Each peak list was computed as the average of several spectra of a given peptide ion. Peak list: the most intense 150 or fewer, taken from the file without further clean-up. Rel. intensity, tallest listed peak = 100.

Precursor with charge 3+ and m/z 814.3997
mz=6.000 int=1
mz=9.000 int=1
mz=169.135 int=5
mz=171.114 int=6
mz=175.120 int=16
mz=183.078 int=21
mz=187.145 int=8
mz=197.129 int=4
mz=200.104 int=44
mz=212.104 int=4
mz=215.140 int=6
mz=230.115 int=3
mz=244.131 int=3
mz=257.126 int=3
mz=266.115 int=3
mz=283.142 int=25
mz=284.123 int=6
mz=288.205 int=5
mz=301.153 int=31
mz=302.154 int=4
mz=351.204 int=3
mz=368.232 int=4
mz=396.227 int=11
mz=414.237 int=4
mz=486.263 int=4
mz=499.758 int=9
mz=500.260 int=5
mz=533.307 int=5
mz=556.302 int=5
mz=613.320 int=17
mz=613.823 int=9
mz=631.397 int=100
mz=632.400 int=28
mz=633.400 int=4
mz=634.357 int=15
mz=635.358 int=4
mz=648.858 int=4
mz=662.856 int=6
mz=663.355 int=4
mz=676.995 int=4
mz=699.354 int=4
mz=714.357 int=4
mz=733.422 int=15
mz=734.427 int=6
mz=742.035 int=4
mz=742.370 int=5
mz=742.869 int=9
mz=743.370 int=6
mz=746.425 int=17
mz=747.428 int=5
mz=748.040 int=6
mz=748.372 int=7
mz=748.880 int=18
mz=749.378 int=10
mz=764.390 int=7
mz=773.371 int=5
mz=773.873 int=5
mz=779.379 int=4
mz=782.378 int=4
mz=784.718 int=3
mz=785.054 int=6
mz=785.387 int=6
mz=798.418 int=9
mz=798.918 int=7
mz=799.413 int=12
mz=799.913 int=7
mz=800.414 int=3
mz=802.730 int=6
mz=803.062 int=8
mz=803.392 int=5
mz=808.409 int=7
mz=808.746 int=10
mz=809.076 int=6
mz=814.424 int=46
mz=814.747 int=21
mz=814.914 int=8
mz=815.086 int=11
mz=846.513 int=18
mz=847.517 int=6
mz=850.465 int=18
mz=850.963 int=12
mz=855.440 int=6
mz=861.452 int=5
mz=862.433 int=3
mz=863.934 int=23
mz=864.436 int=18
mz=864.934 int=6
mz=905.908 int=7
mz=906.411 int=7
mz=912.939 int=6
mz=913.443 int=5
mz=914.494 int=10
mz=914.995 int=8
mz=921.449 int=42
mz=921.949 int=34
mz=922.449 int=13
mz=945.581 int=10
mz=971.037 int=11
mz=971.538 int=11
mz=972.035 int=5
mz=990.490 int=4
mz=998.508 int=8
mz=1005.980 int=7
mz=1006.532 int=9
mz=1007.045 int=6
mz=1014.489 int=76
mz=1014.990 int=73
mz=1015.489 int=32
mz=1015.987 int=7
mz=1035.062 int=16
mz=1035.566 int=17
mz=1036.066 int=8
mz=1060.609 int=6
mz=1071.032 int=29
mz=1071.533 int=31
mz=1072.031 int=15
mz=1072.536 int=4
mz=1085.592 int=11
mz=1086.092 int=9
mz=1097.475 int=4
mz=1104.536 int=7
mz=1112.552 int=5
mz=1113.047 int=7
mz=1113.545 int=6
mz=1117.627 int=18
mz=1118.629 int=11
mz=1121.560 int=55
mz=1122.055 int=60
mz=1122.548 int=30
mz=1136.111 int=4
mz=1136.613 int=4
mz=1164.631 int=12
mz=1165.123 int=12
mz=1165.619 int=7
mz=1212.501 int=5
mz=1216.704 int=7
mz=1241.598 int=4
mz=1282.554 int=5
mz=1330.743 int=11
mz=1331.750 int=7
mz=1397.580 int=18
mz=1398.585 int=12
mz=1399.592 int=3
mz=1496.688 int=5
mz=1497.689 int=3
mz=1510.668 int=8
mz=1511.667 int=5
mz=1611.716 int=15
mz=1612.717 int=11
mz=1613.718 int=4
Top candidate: AQTLWDELSRHNEDDPIFVR (near certain, 99%)
PTMs: none | Molecular formula: C107H161N31O35 | Theoretical neutral mass: 2440.1771 Da | Explained intensity: 58%
Ions assigned: 175.120 [y1] | 183.078 [b2-NH3] | 187.145 [int(TL-CO)] | 197.129 [int(TL-H2O)] | 200.104 [b2] | 212.104 [int(QT-H2O)] | 215.140 [int(TL)] | 230.115 [int(QT)] | 283.142 [b3-H2O] | 284.123 [b3-NH3] | 301.153 [b3] | 302.154 [b3 M+1] | 396.227 [b4-H2O] | 414.237 [b4] | 486.263 [int(ELSR)] | 631.397 [y5] | 632.400 [y5 M+1] | 633.400 [y5 M+2] | 699.354 [y11 2+] | 714.357 [y17 3+] | 742.869 [y12 2+] | 743.370 [y12 2+ M+1] | 746.425 [y6] | 747.428 [y6 M+1] | 748.040 [y18 3+] | 748.372 [y18 3+ M+1] | 799.413 [y13 2+] | 799.913 [y13 2+ M+1] | 800.414 [y13 2+ M+2] | 808.409 [prec-H2O 3+] | 808.746 [prec-H2O 3+ M+1] | 809.076 [prec-H2O 3+ M+2] | 861.452 [y7] | 863.934 [y14 2+] | 864.436 [y14 2+ M+1] | 864.934 [y14 2+ M+2] | 905.908 [b15 2+] | 906.411 [b15 2+ M+1] | 912.939 [y15-NH3 2+] | 913.443 [y15-NH3 2+ M+1] | 921.449 [y15 2+] | 921.949 [y15 2+ M+1] | 922.449 [y15 2+ M+2] | 990.490 [y8] | 1005.980 [y16-NH3 2+] | 1014.489 [y16 2+] | 1014.990 [y16 2+ M+1] | 1015.489 [y16 2+ M+2] | 1015.987 [y16 2+ M+3] | 1071.032 [y17 2+] | 1071.533 [y17 2+ M+1] | 1072.031 [y17 2+ M+2] | 1072.536 [y17 2+ M+3] | 1104.536 [y9] | 1112.552 [y18-H2O 2+] | 1113.047 [y18-H2O 2+ M+1] | 1113.545 [y18-H2O 2+ M+2] | 1121.560 [y18 2+] | 1122.055 [y18 2+ M+1] | 1122.548 [y18 2+ M+2] | 1241.598 [y10]

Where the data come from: Taxon: Escherichia coli. How were the ions fragmented? By HCD.